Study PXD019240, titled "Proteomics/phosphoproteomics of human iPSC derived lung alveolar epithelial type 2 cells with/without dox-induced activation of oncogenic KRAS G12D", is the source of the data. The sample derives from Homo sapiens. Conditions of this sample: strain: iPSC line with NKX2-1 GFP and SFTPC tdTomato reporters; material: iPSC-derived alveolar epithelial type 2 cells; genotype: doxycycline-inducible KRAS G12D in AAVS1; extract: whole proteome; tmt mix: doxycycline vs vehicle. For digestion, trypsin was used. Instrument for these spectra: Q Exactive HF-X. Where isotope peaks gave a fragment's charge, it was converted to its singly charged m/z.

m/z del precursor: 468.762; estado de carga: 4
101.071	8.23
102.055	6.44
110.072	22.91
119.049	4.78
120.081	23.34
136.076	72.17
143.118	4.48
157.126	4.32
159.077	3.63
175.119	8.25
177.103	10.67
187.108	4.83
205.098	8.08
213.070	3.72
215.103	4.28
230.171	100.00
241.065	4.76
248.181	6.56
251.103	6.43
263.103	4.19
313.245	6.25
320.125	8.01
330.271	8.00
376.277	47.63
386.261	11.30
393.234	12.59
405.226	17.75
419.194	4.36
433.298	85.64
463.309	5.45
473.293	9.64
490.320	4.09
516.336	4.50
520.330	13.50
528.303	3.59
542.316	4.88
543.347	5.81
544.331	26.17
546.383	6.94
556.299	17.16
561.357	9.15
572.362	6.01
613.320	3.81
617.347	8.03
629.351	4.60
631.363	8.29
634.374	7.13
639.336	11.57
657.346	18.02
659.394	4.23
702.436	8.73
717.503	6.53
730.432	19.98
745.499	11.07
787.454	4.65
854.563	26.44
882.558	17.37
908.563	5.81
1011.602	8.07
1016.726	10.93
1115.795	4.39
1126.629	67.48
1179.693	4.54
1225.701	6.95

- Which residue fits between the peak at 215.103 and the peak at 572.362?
  Delta = 357.259; match: lysine (K) with a TMT 6/10/11-plex tag (residue mass 357.258).

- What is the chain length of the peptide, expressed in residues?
  Length: 13 residues.

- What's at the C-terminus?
  K (lysine).

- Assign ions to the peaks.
  y1 +K[TMT6plex] 376.277
y2 +G 433.298
y3 +Q 561.357
b2 +VD 215.103
b3 +K[TMT6plex] 572.362
b4 +S 659.394
b5 +A 730.432
y3-18 543.347
y3-17 544.331
a2 187.108
a5 702.436
int(GFD) 320.125
int(VGFD) 419.194
int(K[TMT6plex]SA) 516.336
int(DK[TMT6plex]SA) 631.363
immonium Q 101.071
immonium F 120.081
immonium Y 136.076
tag ion 230.171

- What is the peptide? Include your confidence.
  VDK[TMT6plex]SAVGFDYQGK[TMT6plex], probability 99%

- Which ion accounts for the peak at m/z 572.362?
  The peak at m/z 572.362 is assigned to b3, which represents the first 3 residues (VDK), charge 1+.

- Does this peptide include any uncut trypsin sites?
  Missed sites: 1, after K3.

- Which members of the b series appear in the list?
  b2, b3, b4 and b5.

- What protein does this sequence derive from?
  Src substrate cortactin (CTTN, Q14247), residues 169 to 181.